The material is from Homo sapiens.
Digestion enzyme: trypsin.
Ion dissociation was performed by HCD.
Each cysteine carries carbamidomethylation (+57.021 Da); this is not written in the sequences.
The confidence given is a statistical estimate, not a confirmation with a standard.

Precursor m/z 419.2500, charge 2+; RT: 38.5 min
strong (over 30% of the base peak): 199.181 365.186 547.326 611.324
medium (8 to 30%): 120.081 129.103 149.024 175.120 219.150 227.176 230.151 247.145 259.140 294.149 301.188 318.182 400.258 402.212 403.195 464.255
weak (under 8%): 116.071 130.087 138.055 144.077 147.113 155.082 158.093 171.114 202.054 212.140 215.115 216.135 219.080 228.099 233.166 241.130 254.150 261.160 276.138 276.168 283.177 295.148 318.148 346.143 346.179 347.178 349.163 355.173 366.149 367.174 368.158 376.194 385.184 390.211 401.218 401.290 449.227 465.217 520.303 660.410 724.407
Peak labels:
199.181  a2+
547.326  y5-CH4SO+
611.324  y5+
365.186  y3+
301.188  y3-CH4SO+
120.081  immonium F
227.176  b2+
294.149  y2+
230.151  y2-CH4SO+
318.182  int(FVA)
400.258  y4-CH4SO+
129.103  y1-H2O+
464.255  y4+
147.113  y1+
660.410  y6-CH4SO+
130.087  y1-NH3+
465.217  int(FVAM[Oxidation])
724.407  y6+
276.138  y2-H2O+
347.178  y3-H2O+
318.148  int(VAM[Oxidation])
Sequences that fit:
- LIFVAM[Oxidation]K [0.99]
Modified residues: oxidation on M6
Formula: C40H68N8O9S
Calculated monoisotopic mass: 836.4830 Da
Explained intensity: 68%
Cleavages seen: 6 of 6
From protein: Trimeric intracellular cation channel type A (TMEM38A, Q9H6F2)
Neutral mass: 836.485 Da
Order not fixed by the main ion series: none